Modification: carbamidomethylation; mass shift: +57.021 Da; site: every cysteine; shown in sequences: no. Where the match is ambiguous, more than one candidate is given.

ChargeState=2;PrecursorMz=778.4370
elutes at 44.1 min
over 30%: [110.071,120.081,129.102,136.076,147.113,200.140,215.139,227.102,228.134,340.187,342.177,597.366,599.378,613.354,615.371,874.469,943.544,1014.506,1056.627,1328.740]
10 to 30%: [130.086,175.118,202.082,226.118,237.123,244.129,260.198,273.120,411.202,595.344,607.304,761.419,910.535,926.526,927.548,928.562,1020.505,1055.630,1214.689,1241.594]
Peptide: NLNSAIQTVP[Oxidation]EIIK 70%; else another sequence or form 30%
Precursor neutral mass: 1554.859 Da
Annotation: y1-H2O 129.102; y1-NH3 130.086; y1 147.113; a2 200.140; b2 228.134; y2 260.198; internal-NSA 273.120; b3 342.177; b4-H2O 411.202; y5 615.371; y8-NH3 926.526; y8 943.544; y9 1056.627; y11 1214.689; y12 1328.740

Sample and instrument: The study covers Anaerostipes caccae and Pseudoramibacter alactolyticus. Proteomics of the chain-elongating bacteria Pseudoramibacter alactolyticus and Anaerostipes caccae grown on lactate with added acetate. For P. alactolyticus, the effect of leaving out acetate on the soluble proteome was also tested by comparing cultures grown on lactate with and without acetate. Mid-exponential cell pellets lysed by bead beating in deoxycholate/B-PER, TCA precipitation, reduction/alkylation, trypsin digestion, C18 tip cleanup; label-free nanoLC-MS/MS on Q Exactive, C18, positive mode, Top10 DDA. Experimental condition: material: cells; time: mid-exponential phase. Proteolysis: trypsin. MS instrument: Q Exactive | fragmentation: HCD.